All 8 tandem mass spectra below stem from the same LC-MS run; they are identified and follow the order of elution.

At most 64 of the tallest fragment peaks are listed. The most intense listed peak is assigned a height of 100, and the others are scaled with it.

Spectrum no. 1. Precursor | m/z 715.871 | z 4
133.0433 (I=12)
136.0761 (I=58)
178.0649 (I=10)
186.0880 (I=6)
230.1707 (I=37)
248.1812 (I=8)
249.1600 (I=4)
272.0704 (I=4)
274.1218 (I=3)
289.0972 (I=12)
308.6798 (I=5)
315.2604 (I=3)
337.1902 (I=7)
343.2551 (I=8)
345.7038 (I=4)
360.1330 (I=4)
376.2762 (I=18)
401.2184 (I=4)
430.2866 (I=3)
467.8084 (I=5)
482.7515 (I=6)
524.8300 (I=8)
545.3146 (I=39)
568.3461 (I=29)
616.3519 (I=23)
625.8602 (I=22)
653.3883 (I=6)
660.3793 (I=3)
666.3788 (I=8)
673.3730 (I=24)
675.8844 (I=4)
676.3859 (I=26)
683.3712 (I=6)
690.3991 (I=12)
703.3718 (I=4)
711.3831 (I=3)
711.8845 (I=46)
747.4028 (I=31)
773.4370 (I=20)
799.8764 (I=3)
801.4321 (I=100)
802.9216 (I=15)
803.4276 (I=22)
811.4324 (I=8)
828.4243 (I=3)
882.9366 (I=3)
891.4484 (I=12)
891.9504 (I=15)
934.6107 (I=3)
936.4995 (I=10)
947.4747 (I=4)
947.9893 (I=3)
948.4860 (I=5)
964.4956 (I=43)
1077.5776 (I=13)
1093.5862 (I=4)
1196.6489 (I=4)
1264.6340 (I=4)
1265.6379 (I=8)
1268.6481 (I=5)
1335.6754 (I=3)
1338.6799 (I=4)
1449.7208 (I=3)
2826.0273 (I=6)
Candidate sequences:
  [+229.1629]-LSDAGQYLC[+57.0215]QAGDDSNSNK[+229.1629]K[+229.1629] as its M+2 isotope | 0.99
Modifications: a TMT 6/10/11-plex tag on the N-terminus, carbamidomethylation on C9, a TMT 6/10/11-plex tag on K19 and a TMT 6/10/11-plex tag on K20 | Chemical formula: C111[13C]12H199N30[15N]3O42S | Cleavages seen: 17 of 19 | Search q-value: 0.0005
Labelled peaks: 801.4321 -> b6, 136.0761 -> Y immonium, 711.8845 -> y9^2, 964.4956 -> b7, 545.3146 -> b3, 230.1707 -> cleaved tag, 747.4028 -> y10^2, 568.3461 -> y6^2, 673.3730 -> b5, 616.3519 -> b4, 625.8602 -> y7^2, 803.4276 -> y11-NH3^2+i, 773.4370 -> a6, 376.2762 -> y1, 802.9216 -> y11-NH3^2, 891.9504 -> y12^2+i, 1077.5776 -> b8, 891.4484 -> y12^2, 289.0972 -> int. C[+57.0215]Q, 133.0433 -> C(cam) immonium, 936.4995 -> a7, 524.8300 -> y5^2, 343.2551 -> b1, 811.4324 -> y11^2, 186.0880 -> int. GQ, 683.3712 -> y8^2, 948.4860 -> y13^2+i, 467.8084 -> y4^2, 360.1330 -> int. C[+57.0215]QA, 703.3718 -> y9-NH3^2, 947.4747 -> b7-NH3, 882.9366 -> y12-NH3^2, 315.2604 -> a1, 934.6107 -> y4, 430.2866 -> b2, 947.9893 -> y13^2, 274.1218 -> int. LC[+57.0215]

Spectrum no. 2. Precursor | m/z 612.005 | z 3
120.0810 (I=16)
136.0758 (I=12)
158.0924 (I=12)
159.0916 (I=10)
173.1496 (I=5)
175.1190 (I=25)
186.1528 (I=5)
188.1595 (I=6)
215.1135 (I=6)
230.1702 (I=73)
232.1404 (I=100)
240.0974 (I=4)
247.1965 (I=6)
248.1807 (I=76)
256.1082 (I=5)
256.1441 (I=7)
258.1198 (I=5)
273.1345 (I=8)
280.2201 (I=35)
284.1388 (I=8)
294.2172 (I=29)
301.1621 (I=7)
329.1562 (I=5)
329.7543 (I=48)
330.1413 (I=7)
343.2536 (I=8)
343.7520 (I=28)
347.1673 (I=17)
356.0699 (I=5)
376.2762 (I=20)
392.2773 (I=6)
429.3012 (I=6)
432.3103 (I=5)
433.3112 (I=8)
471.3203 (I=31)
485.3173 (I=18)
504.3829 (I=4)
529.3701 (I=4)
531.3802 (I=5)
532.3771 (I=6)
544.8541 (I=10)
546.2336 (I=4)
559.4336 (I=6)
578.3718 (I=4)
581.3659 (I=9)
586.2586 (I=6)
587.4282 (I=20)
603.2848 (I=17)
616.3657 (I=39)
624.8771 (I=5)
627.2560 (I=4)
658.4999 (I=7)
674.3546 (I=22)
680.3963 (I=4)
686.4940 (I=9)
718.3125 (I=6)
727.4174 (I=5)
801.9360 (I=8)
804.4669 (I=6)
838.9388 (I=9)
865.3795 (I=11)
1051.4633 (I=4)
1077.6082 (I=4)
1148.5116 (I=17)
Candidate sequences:
  [+229.1629]-K[+229.1629]VPWFDQQN[+0.9840]GR | 0.99
Modifications: a TMT 6/10/11-plex tag on the N-terminus, a TMT 6/10/11-plex tag on K1 and deamidation on N9 | Chemical formula: C78[13C]8H130N20[15N]2O22 | Cleavages seen: 10 of 10 | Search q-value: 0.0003
Labelled peaks: 232.1404 -> y2, 230.1702 -> cleaved tag, 616.3657 -> b6^2, 294.2172 -> b1^2, 343.7520 -> b2^2, 175.1190 -> y1, 587.4282 -> b1, 485.3173 -> b4^2, 1148.5116 -> y9, 603.2848 -> y5, 347.1673 -> y3, 120.0810 -> F immonium, 158.0924 -> y1-NH3, 865.3795 -> y7, 159.0916 -> W immonium, 686.4940 -> b2, 284.1388 -> int. PW, 801.9360 -> b9^2, 658.4999 -> a2, 330.1413 -> y3-NH3, 256.1441 -> int. PW-CO, 215.1135 -> y2-NH3, 586.2586 -> y5-NH3, 392.2773 -> b3^2, 718.3125 -> y6, 559.4336 -> a1, 329.1562 -> y3-H2O, 1051.4633 -> y8, 546.2336 -> int. PWFD, 680.3963 -> b7^2

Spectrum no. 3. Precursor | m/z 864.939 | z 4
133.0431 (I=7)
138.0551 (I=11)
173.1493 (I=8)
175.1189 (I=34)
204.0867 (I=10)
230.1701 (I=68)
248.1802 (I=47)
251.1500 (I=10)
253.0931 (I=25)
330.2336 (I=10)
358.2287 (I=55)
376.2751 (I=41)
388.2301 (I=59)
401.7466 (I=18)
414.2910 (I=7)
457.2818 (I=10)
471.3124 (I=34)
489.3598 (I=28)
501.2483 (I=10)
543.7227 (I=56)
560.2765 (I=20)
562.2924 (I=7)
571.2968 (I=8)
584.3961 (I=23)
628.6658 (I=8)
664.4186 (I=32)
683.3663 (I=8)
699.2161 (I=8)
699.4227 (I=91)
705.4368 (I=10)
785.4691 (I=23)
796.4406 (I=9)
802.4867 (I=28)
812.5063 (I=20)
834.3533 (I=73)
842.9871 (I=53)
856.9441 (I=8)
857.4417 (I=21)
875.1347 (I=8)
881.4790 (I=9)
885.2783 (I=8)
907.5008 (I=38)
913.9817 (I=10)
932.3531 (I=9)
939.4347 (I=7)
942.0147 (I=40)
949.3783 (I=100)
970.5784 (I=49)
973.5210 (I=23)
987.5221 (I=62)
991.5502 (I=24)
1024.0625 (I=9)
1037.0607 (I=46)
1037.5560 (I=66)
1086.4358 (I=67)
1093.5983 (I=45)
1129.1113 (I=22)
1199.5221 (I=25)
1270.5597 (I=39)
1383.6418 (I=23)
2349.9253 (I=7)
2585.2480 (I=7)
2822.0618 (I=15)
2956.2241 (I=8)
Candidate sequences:
  [+229.1629]-QLIDITGK[+229.1629]NQDEC[+57.0215]VIALHDC[+57.0215]NGDVNR as its M+1 isotope | 0.99
Modifications: a TMT 6/10/11-plex tag on the N-terminus, a TMT 6/10/11-plex tag on K8, carbamidomethylation on C13 and carbamidomethylation on C20 | Chemical formula: C138[13C]8H241N41[15N]2O49S2 | Cleavages seen: 20 of 25 | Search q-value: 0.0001
Labelled peaks: 949.3783 -> y8, 699.4227 -> b4, 834.3533 -> y7, 230.1701 -> cleaved tag, 1086.4358 -> y9, 1037.5560 -> b14^2+i, 987.5221 -> b13^2, 388.2301 -> y3, 543.7227 -> y9^2, 358.2287 -> b1, 842.9871 -> b11^2, 970.5784 -> b7, 1037.0607 -> b14^2, 1093.5983 -> b15^2, 1270.5597 -> y11, 907.5008 -> b12^2, 175.1189 -> y1, 471.3124 -> b2, 664.4186 -> b8^2, 1199.5221 -> y10, 253.0931 -> int. HD, 584.3961 -> b3, 785.4691 -> b10^2, 1383.6418 -> y12, 1129.1113 -> b16^2, 560.2765 -> y5, 812.5063 -> b5, 330.2336 -> a1, 251.1500 -> int. LH, 932.3531 -> y8-NH3, 133.0431 -> C(cam) immonium

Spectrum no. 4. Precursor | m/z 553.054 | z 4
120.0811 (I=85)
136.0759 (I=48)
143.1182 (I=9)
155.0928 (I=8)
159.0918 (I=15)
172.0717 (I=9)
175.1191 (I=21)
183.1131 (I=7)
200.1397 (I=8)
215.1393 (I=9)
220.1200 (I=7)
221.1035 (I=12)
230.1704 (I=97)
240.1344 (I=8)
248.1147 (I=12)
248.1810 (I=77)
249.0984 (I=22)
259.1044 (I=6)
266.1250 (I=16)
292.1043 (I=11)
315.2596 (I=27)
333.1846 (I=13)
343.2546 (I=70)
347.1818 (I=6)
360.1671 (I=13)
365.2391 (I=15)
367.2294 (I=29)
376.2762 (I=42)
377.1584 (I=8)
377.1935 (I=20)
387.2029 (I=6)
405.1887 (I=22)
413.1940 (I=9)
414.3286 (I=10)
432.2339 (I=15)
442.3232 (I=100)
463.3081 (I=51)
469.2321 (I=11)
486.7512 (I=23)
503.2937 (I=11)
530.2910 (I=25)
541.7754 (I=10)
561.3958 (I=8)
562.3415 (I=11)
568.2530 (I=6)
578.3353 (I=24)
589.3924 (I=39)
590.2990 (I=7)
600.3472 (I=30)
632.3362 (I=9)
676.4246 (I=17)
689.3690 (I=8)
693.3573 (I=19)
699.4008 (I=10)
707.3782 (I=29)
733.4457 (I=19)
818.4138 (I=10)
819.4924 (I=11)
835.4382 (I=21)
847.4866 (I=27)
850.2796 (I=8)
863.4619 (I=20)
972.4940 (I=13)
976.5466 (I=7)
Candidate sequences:
  [+229.1629]-IVFSGNLFQHQEDSK[+229.1629] as its M+2 isotope | 0.99
Modifications: a TMT 6/10/11-plex tag on the N-terminus and a TMT 6/10/11-plex tag on K15 | Chemical formula: C94[13C]8H157N23[15N]2O29 | Cleavages seen: 12 of 14 | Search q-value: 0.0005
Labelled peaks: 442.3232 -> b2, 230.1704 -> cleaved tag, 120.0811 -> F immonium, 343.2546 -> b1, 463.3081 -> y2, 376.2762 -> y1, 589.3924 -> b3, 707.3782 -> y4, 315.2596 -> a1, 847.4866 -> b6, 578.3353 -> y3, 486.7512 -> y6^2, 835.4382 -> y5, 733.4457 -> b5, 676.4246 -> b4, 266.1250 -> int. QH, 972.4940 -> y6, 819.4924 -> a6, 414.3286 -> a2, 818.4138 -> y5-NH3, 541.7754 -> y7-H2O^2, 172.0717 -> int. GN, 413.1940 -> int. FQH, 561.3958 -> a3, 689.3690 -> y4-H2O, 259.1044 -> int. SGN

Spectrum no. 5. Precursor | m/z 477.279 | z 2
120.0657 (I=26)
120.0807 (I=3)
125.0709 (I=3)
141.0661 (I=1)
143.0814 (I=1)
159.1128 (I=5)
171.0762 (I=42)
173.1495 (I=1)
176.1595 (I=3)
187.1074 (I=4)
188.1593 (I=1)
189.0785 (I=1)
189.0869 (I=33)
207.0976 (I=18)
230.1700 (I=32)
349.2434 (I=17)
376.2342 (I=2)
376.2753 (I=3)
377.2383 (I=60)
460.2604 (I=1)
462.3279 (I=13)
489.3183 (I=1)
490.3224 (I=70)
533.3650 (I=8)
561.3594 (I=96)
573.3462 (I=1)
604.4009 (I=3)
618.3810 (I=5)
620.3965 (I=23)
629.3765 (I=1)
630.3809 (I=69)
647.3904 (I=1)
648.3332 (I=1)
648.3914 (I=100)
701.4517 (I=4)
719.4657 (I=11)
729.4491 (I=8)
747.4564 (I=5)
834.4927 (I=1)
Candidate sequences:
  [+229.1629]-FLASVST | 0.99
Modifications: a TMT 6/10/11-plex tag on the N-terminus | Chemical formula: C41[13C]4H73N8[15N]O13 | Cleavages seen: 6 of 6 | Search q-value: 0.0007 | Cleavage: one end was not made by the enzyme
Labelled peaks: 648.3914 -> b4, 561.3594 -> b3, 490.3224 -> b2, 630.3809 -> b4-H2O, 377.2383 -> b1, 189.0869 -> y2-H2O, 230.1700 -> cleaved tag, 120.0657 -> y1, 620.3965 -> a4, 207.0976 -> y2, 349.2434 -> a1, 462.3279 -> a2, 719.4657 -> a5, 729.4491 -> b5-H2O, 533.3650 -> a3, 159.1128 -> int. SV-CO, 747.4564 -> b5, 187.1074 -> int. SV, 120.0807 -> F immonium, 834.4927 -> b6

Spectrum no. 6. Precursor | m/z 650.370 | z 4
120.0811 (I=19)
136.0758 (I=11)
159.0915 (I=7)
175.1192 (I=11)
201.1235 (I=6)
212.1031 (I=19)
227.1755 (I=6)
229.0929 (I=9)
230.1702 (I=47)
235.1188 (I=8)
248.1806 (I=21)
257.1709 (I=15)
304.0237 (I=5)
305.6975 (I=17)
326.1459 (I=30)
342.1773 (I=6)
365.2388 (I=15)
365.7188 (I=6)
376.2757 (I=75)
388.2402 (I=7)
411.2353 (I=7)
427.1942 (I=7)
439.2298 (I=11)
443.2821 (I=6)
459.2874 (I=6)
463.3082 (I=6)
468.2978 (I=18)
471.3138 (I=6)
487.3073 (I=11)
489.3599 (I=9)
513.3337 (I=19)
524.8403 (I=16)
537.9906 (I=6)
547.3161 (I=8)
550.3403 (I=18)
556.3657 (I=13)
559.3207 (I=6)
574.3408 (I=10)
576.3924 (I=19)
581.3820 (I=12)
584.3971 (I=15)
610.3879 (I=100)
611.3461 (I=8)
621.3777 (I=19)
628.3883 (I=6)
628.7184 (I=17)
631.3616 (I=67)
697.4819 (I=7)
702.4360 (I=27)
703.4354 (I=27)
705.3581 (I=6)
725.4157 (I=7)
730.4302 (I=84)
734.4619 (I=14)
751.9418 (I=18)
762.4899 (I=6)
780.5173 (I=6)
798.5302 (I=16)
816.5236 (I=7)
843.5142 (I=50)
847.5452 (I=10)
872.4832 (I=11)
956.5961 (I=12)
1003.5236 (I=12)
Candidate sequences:
  [+229.1629]-GTVSGVLLVTPNNIMFDPHK[+229.1629] as its M+1 isotope | 0.98
Modifications: a TMT 6/10/11-plex tag on the N-terminus and a TMT 6/10/11-plex tag on K20 | Chemical formula: C112[13C]8H195N27[15N]2O32S | Cleavages seen: 13 of 19 | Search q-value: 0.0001
Labelled peaks: 610.3879 -> y3, 730.4302 -> b6, 376.2757 -> y1, 631.3616 -> b5, 843.5142 -> b7, 230.1702 -> cleaved tag, 326.1459 -> int. PNN, 703.4354 -> a6+i, 702.4360 -> a6, 120.0811 -> F immonium, 212.1031 -> int. PN, 513.3337 -> y2, 305.6975 -> y3^2, 257.1709 -> y2^2, 1003.5236 -> y6, 956.5961 -> b8, 872.4832 -> y5, 487.3073 -> b3, 439.2298 -> int. PNNI, 574.3408 -> b4, 229.0929 -> int. NN, 235.1188 -> int. PH, 388.2402 -> b2, 725.4157 -> y4, 427.1942 -> int. TPNN, 201.1235 -> int. TV, 227.1755 -> int. LL, 342.1773 -> int. NNI

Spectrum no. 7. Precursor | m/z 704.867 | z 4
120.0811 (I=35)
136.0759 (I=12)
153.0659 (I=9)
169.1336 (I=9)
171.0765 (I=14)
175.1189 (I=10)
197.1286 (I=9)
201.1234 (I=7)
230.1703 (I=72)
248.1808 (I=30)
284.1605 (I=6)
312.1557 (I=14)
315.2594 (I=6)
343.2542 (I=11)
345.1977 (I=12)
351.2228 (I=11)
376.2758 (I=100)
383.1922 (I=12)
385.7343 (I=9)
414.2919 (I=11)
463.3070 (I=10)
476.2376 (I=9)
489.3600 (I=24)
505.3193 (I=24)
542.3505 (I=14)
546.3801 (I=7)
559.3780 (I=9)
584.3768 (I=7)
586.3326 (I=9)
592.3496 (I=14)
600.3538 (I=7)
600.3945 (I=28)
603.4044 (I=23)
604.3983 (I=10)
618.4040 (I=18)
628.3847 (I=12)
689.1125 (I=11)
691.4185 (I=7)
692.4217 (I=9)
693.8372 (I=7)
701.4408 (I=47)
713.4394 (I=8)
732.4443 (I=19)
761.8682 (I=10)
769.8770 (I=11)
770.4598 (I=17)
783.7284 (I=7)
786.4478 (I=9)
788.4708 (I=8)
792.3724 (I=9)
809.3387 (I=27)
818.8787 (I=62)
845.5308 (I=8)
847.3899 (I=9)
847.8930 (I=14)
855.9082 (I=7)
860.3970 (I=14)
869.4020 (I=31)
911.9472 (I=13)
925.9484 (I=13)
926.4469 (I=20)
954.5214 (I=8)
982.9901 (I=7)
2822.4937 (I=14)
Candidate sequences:
  [+229.1629]-DMMSDLTRNDLDTLLSM[+15.9949]EIK[+229.1629] as its M+1 isotope | 0.90
Modifications: a TMT 6/10/11-plex tag on the N-terminus, oxidation on M17 and a TMT 6/10/11-plex tag on K20 | Chemical formula: C112[13C]8H205N27[15N]2O41S3 | Cleavages seen: 9 of 19 | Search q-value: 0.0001
Labelled peaks: 376.2758 -> y1, 230.1703 -> cleaved tag, 818.8787 -> b12^2, 701.4408 -> y4-CH4SO, 869.4020 -> b13^2, 600.3945 -> y3-H2O, 809.3387 -> b5, 489.3600 -> y2, 926.4469 -> b14^2+i, 618.4040 -> y3, 860.3970 -> b13-H2O^2, 925.9484 -> b14^2, 345.1977 -> b1, 476.2376 -> b2, 788.4708 -> y5-CH4SO

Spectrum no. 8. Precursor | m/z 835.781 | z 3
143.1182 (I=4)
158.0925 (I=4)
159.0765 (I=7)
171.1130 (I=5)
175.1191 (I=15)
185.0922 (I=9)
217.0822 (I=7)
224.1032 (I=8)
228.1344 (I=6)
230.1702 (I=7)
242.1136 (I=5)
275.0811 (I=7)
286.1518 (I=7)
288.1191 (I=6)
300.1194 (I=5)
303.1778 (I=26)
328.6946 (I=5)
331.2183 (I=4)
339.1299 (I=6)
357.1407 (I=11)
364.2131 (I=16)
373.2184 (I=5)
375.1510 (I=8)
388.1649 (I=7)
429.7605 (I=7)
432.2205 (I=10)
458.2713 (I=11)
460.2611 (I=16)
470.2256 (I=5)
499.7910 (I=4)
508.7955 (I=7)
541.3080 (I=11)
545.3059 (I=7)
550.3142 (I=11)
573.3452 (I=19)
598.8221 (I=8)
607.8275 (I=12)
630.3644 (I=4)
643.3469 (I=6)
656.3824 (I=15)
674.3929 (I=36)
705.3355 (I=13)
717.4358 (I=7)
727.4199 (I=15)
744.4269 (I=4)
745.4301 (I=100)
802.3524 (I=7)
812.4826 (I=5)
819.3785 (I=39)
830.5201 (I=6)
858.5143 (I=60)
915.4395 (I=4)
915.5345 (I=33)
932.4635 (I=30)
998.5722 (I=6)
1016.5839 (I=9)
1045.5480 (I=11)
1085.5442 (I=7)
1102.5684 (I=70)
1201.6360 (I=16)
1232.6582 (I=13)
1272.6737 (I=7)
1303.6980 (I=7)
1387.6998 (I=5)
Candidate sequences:
  [+229.1629]-TELTALGTTDAVGLLNC[+57.0215]LEQR as its M+1 isotope | 0.99
Modifications: a TMT 6/10/11-plex tag on the N-terminus and carbamidomethylation on C17 | Chemical formula: C103[13C]4H183N28[15N]O37S | Cleavages seen: 20 of 20 | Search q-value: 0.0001
Labelled peaks: 745.4301 -> b5, 1102.5684 -> y9, 858.5143 -> b6, 819.3785 -> y6, 674.3929 -> b4, 915.5345 -> b7, 932.4635 -> y7, 303.1778 -> y2, 573.3452 -> b3, 460.2611 -> b2, 1201.6360 -> y10, 175.1191 -> y1, 727.4199 -> b5-H2O, 656.3824 -> b4-H2O, 1232.6582 -> b10, 705.3355 -> y5, 1045.5480 -> y8, 432.2205 -> y3, 1016.5839 -> b8, 375.1510 -> int. GTTD, 217.0822 -> int. TD, 159.0765 -> int. GT, 717.4358 -> a5, 230.1702 -> cleaved tag, 275.0811 -> int. NC[+57.0215], 1303.6980 -> b11, 802.3524 -> y6-NH3, 545.3059 -> y4, 388.1649 -> int. LNC[+57.0215], 286.1518 -> y2-NH3, 1085.5442 -> y9-NH3, 1272.6737 -> y11, 998.5722 -> b8-H2O, 288.1191 -> int. TDA, 830.5201 -> a6, 228.1344 -> int. LN, 1387.6998 -> y12, 171.1130 -> int. LG, 143.1182 -> int. LG-CO, 158.0925 -> y1-NH3, 331.2183 -> b1, 915.4395 -> y7-NH3

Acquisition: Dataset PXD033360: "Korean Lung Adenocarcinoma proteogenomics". The sample comes from Homo sapiens. The sample: material: lung tissue; clinical group: never-smoker lung adenocarcinoma without EGFR or ALK alteration; extract: tryptic peptides, high-pH reversed-phase fraction, global proteome; fraction: 19. Cleavage enzyme: trypsin. The instrument was Q Exactive, and the fragmentation method was HCD.